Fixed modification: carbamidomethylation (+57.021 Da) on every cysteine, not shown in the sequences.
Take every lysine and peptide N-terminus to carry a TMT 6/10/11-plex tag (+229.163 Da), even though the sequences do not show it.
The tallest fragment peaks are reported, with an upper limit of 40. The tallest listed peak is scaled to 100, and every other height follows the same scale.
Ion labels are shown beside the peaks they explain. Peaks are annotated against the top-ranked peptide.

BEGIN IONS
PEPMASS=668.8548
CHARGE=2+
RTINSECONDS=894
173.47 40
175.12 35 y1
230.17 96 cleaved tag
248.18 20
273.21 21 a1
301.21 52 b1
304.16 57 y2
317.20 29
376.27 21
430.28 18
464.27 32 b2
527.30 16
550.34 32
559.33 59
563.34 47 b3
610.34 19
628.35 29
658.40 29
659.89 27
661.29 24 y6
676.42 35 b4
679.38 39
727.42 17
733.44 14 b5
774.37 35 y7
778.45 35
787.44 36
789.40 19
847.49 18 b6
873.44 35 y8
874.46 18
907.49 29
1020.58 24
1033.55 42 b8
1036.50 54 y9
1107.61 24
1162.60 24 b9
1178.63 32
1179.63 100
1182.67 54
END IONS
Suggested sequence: AYVIGNGEER
How sure: 99%
Chemical formula: C55[13C]4H94N15[15N]O19 | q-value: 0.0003 | Protein match: Reductase-like protein (CTHT_0041900, G0SAD6) | Location: 184-193 | Measured neutral mass: 1335.695 Da | Order not fixed by the main ion series: G7-E8
Probable second peptide in the scan: SLEVESSK (2+, m/z 668.89): 376.27 = y1 | 430.28 = b2 | 550.34 = y3 | 559.33 = b3 | 658.40 = b4 | 679.38 = y4 | 778.45 = y5 | 787.44 = b5 | 907.49 = y6 | 1020.58 = y7

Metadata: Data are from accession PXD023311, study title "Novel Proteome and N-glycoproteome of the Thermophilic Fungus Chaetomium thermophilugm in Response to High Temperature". Organism of origin: Thermochaetoides thermophila. Conditions of this sample: strain: CGMCC 3.17990; material: mycelium; medium: CCM medium; time: 3 days growth; temperature: 30, 50 and 55 °C mixed in one TMT set; fraction: 11. Protein cleavage by trypsin. Precursors were fragmented using HCD; instrument: Q Exactive Plus.